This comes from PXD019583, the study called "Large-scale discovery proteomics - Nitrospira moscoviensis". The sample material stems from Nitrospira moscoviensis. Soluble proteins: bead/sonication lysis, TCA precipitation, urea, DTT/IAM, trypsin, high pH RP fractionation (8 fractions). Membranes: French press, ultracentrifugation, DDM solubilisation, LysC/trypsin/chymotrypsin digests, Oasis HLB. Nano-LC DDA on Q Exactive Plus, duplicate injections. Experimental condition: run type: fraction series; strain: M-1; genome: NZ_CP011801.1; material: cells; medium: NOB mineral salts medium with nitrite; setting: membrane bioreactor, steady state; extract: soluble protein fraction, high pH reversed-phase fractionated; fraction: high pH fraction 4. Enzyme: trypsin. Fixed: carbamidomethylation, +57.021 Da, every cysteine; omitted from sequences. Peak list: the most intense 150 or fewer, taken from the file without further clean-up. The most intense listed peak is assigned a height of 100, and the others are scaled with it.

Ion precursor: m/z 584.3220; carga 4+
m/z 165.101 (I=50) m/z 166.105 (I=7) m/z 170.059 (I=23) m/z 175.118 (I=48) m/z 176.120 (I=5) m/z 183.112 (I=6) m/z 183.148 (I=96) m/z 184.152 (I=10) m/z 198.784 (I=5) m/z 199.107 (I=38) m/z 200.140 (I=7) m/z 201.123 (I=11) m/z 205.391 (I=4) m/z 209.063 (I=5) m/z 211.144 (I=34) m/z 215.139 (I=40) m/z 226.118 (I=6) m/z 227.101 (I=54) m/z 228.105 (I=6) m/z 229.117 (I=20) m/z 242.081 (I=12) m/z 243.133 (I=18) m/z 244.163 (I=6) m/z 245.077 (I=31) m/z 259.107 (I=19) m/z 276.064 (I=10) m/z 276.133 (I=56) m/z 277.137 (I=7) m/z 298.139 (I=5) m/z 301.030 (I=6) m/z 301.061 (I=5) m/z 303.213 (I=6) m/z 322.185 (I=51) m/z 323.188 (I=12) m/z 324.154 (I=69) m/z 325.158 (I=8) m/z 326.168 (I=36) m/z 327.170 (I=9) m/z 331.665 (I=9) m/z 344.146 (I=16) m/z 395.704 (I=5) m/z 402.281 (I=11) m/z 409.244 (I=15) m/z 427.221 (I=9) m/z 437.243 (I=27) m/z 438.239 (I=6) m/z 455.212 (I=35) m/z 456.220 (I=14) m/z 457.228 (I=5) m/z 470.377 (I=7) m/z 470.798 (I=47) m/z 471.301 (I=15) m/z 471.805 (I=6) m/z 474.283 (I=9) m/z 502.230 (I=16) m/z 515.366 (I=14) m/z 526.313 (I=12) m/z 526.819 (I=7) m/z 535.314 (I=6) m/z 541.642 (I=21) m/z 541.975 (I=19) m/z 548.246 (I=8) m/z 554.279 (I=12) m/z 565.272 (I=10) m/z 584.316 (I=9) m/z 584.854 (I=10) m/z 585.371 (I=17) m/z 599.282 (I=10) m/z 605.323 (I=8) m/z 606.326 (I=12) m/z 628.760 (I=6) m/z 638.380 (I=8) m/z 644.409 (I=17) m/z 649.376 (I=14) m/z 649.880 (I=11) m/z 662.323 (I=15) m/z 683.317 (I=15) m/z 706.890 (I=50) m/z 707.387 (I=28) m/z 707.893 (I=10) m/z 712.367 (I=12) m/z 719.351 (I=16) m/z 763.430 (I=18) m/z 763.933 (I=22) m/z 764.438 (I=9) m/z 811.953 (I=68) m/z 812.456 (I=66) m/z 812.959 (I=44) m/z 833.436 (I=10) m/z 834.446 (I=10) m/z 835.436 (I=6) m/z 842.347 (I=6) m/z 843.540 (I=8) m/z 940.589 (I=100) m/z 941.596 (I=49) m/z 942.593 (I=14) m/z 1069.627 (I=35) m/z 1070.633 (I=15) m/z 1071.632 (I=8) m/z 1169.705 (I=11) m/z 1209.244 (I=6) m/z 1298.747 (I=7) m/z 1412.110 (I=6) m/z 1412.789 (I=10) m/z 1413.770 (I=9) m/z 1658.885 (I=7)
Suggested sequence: FQPEPIPLDEVEPAKEIVKR
ID confidence: 0.99
Chemical formula: C107H172N26O32
Theoretical neutral mass: 2333.2631 Da
Error: -1.8 ppm
Matched intensity: 56%
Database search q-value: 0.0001
Species: Nitrospira moscoviensis
What each peak is: 175.118: y1, 303.213: y2, 402.281: y3, 515.366: y4, 644.409: y5, 843.540: y7, 940.589: y8, 470.798: y8^2+, 1069.627: y9, 535.314: y9^2+, 649.376: y11^2+, 706.890: y12^2+, 763.430: y13^2+, 811.953: y14^2+, 541.642: y14^3+, 276.133: b2, 502.230: b4, 599.282: b5, 712.367: b6, 526.313: y9-H2O^2+, 259.107: b2-NH3, 298.139: int(EPA), 324.154: int(PEP), 326.168: int(PLD), 344.146: int(DEV), 455.212: int(PLDE), 457.228: int(LDEV), 554.279: int(PLDEV), 176.120: y1 M+1, 277.137: b2 M+1, 325.158: int(PEP) M+1, 327.170: int(PLD) M+1, 471.301: y8^2+ M+1, 471.805: y8^2+ M+2, 526.819: y9-H2O^2+ M+1, 541.975: y14^3+ M+1, 649.880: y11^2+ M+1, 707.387: y12^2+ M+1, 707.893: y12^2+ M+2, 763.933: y13^2+ M+1, 764.438: y13^2+ M+2, 812.456: y14^2+ M+1, 812.959: y14^2+ M+2, 941.596: y8 M+1, 942.593: y8 M+2, 1070.633: y9 M+1, 1071.632: y9 M+2